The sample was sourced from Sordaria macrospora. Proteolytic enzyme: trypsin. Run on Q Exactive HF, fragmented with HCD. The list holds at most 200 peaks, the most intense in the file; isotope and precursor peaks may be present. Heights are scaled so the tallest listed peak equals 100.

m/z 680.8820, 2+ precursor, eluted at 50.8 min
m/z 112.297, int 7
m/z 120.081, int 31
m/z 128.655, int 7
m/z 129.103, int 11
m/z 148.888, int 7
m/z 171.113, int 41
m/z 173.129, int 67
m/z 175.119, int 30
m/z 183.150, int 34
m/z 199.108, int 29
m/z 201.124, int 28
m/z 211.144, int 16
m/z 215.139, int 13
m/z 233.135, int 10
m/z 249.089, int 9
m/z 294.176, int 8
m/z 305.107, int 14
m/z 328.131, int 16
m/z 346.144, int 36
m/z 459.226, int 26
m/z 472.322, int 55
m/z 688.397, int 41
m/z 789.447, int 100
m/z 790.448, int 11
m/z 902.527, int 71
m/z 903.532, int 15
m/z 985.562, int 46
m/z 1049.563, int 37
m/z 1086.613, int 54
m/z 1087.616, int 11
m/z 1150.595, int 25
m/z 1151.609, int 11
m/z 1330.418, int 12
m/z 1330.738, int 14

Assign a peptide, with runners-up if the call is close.
1. LPTM(ox)LTTDLALR | 99%

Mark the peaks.
789.447: y(7), 902.527: y(8), 472.322: y(4), 1086.613: y(10)-CH4SO, 985.562: y(9)-CH4SO, 171.113: int(PT-CO), 688.397: y(6), 1049.563: y(9), 346.144: int(PTM(ox)), 183.150: a(2), 175.119: y(1), 199.108: int(PT), 459.226: b(4), 211.144: b(2), 328.131: int(PTM(ox)-H2O), 903.532: y(8) 13C, 215.139: int(LT), 1087.616: y(10)-CH4SO 13C, 790.448: y(7) 13C, 249.089: int(TM(ox)), 294.176: b(3)-H2O

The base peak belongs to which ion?
The ion observed at m/z 789.447 is y(7). It represents the last 7 residues (TTDLALR), charge 1+.

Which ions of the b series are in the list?
b2 and b4.

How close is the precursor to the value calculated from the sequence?
The mass error is +4.6 ppm, as the calculated m/z is 680.8789.

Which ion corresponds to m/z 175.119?
The ion y(1) gives the peak at m/z 175.119; it corresponds to the last residue (R), charge 1+.